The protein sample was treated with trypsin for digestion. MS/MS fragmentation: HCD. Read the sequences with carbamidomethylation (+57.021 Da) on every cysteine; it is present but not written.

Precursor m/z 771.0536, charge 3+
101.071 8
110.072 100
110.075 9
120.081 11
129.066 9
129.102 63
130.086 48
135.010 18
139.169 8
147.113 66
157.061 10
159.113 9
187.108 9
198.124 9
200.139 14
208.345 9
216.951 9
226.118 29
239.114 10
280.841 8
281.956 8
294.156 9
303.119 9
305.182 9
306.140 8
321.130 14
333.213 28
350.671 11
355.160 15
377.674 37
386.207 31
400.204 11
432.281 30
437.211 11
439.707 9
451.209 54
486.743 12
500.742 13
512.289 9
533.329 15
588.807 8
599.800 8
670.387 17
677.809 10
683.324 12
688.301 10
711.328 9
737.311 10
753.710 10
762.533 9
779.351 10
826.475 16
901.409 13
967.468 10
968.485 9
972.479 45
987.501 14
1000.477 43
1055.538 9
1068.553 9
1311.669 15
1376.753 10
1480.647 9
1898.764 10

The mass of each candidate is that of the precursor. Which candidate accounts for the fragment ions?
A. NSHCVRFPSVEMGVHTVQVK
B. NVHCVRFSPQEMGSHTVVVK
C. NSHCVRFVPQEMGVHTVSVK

C (NSHCVRFVPQEMGVHTVSVK). Looking at matched b and y ions, we get 5 for A, 6 for B and 13 for C.

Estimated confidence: firm, 99%
Labelled peaks: 101.071 [imm(Q)] | 110.072 [imm(H)] | 120.081 [imm(F)] | 129.102 [y1-18] | 130.086 [y1-17] | 147.113 [y1] | 159.113 [internal-VS-28] | 187.108 [internal-VS] | 198.124 [internal-PQ-28] | 226.118 [internal-PQ] | 239.114 [internal-HT] | 294.156 [internal-GVH] | 321.130 [b3-18] | 333.213 [y3] | 355.160 [internal-PQE] | 377.674 [b6(2+)] | 432.281 [y4] | 451.209 [b7(2+)] | 500.742 [b8(2+)] | 533.329 [y5] | 670.387 [y6] | 737.311 [b6-17] | 826.475 [y8] | 901.409 [b7] | 972.479 [a8] | 1000.477 [b8] | 1055.538 [y18(2+)] | 1068.553 [y10-18] | 1311.669 [y12]